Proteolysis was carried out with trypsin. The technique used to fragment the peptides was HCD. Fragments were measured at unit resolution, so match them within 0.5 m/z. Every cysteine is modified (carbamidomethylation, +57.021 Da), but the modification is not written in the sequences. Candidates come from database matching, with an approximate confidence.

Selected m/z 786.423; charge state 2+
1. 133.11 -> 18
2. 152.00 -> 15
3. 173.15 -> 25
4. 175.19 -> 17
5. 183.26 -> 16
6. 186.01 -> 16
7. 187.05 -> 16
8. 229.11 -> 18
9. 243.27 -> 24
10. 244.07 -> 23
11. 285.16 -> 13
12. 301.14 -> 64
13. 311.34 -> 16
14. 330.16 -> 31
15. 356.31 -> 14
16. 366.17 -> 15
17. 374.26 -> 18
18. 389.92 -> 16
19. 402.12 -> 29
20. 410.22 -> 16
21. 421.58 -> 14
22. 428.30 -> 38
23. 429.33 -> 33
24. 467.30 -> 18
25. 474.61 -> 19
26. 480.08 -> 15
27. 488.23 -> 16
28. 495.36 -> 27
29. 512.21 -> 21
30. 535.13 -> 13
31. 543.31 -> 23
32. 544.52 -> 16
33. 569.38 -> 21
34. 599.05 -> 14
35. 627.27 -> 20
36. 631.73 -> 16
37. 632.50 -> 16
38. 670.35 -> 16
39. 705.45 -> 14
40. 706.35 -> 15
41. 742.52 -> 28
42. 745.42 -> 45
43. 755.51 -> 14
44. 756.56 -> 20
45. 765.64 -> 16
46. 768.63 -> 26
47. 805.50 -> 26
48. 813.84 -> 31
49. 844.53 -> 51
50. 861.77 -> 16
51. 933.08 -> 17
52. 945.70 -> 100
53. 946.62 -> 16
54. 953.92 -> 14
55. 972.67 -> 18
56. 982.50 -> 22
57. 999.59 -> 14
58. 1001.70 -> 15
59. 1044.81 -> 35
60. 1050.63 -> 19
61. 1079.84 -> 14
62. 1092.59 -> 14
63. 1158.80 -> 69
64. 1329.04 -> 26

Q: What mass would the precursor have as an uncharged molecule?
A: Take the m/z, subtract 1.00728, multiply what remains by 2, and you get 1570.831 Da.

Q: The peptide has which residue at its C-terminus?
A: R, arginine.

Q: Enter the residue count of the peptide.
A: Residues: 15.

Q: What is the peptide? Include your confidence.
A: DQGLNVTVLGTAVER
Posterior probability: 0.99
Next best: none close

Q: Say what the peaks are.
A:
| m/z | ion |
|---|---|
| 945.70 | y(9) |
| 1158.80 | y(11) |
| 301.14 | b(3) |
| 844.53 | y(8) |
| 745.42 | y(7) |
| 1044.81 | y(10) |
| 1329.04 | y(13) |
| 627.27 | b(6) |
| 175.19 | y(1) |
| 946.62 | y(9)+i |

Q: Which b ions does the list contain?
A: b3 and b6.